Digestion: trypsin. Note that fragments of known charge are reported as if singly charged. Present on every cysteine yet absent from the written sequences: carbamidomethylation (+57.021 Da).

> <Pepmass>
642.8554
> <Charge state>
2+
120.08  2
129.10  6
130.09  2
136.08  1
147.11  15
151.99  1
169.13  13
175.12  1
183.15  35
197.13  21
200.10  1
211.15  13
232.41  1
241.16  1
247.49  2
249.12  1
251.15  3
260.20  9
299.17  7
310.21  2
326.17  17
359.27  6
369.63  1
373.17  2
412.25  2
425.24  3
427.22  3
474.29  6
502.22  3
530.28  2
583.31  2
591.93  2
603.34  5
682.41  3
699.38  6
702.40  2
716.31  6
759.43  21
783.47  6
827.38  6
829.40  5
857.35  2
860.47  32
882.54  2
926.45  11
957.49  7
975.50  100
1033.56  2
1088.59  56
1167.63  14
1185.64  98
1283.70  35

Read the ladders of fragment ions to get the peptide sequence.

With a charge of 2+, the precursor at m/z 642.8554 amounts to 1283.696 Da as a neutral molecule.

We read the y series from the C-terminus, starting from water plus a proton (19.018):
y1 147.11: +128.09 = K
y2 260.20: +113.09 = L/I
y3 359.27: +99.07 = V
y4 474.29: +115.02 = D
y5 603.34: +129.05 = E
y? 759.43: +156.09 = possibly R, or G + V (order not shown)
y? 860.47: +101.04 = T
y? 975.50: +115.03 = D
y? 1088.59: +113.09 = L/I
y? 1185.64: +97.05 = P
Taking the last y ion from MH+ leaves 99.06 = V

Start at 1.007 (a proton) and follow the b series from the N-terminus:
b2 197.13: +196.12 = possibly P + V (order not shown)
b3 310.21: +113.08 = L/I
b4 425.24: +115.03 = D
b6 583.31: +158.07 = possibly A + S, or G + T (order not shown)
b? 926.45: +343.14 = a gap (residues unknown)
MH+ less water exceeds the last b ion by 340.24, corresponding to a gap (residues unknown)

The complement of y 759.43 lies 57.03 from b 583.31: G
The complement of y 603.34 lies 99.06 from b 583.31: V

With a calculated mass of 1283.697 Da, VPIDTGVEDVLK is the matched peptide. Note that the steps do not separate L from I.

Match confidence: 99%
What each peak is:
147.11  y1
260.20  y2
359.27  y3
474.29  y4
603.34  y5
759.43  y7
860.47  y8
975.50  y9
1088.59  y10
1185.64  y11
197.13  b2
310.21  b3
425.24  b4
583.31  b6
926.45  b9
129.10  y1-18
130.09  y1-17
957.49  y9-18
1167.63  y11-18
169.13  a2
183.15  int. PI-28
211.15  int. PI
326.17  int. PID
427.22  int. PIDT